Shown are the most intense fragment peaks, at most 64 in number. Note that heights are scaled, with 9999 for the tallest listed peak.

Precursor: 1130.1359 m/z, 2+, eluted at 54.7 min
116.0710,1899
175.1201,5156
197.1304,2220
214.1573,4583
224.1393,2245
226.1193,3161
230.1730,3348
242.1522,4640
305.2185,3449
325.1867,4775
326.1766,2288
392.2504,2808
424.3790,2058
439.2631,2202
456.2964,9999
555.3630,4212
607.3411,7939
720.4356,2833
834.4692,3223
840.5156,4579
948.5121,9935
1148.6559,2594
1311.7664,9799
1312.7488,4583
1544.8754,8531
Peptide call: [+304.2071]-SSQLNNPQFVWVVPALR
Est. probability: 99%
PTMs: a TMTpro tag on the N-terminus | Monoisotopic mass: 2258.2496 Da | Error: +3.4 ppm | Share of listed intensity explained: 67% | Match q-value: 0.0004 | Species: Mus musculus | Residues the ladder does not order: S2-Q3, L4-N5, P7-V10, W11-V12, P14-L16
Peak assignments:
* 456.2964 = y4+
* 948.5121 = b6+
* 1311.7664 = y11+
* 607.3411 = b3+
* 175.1201 = y1+
* 242.1522 = int(QL)
* 214.1573 = int(QL-CO)
* 840.5156 = y7+
* 555.3630 = y5+
* 305.2185 = tag ion
* 834.4692 = b5+
* 226.1193 = int(PQ)
* 392.2504 = b1+
* 197.1304 = int(VP)

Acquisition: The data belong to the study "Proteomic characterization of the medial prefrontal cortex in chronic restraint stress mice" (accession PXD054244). Organism: Mus musculus. Sample conditions: material: medial prefrontal cortex. Digestion enzyme: trypsin. The instrument in this experiment was Orbitrap Fusion Lumos.